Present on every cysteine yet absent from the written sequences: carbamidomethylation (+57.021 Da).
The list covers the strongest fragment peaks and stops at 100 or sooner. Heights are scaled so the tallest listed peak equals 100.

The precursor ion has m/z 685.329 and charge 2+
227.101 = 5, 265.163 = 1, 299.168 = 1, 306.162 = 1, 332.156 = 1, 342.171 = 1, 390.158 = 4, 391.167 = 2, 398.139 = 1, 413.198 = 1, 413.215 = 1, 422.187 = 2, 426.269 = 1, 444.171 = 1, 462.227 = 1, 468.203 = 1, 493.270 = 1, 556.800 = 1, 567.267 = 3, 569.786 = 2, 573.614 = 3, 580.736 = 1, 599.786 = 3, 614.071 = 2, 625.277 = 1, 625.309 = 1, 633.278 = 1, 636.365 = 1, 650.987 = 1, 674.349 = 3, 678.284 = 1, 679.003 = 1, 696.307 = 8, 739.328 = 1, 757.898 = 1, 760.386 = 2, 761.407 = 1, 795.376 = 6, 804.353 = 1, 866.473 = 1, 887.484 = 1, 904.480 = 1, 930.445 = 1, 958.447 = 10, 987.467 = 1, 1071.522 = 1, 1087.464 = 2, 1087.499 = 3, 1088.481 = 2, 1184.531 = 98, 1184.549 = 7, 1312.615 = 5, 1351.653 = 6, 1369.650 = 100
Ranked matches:
- GKPEYVENFMR | 0.99
Molecular formula: C61H92N16O18S
Explained intensity: 47%
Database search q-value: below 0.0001
Precursor neutral mass: 1368.643 Da
Marked peaks: 265.163 b(3)-H2O, 306.162 y(2), 567.267 y(4), 674.349 b(6), 696.307 y(5), 795.376 y(6), 958.447 y(7), 1087.499 y(8), 1184.549 y(9), 1312.615 y(10), 1369.650 parent

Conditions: Protein cleavage by trypsin.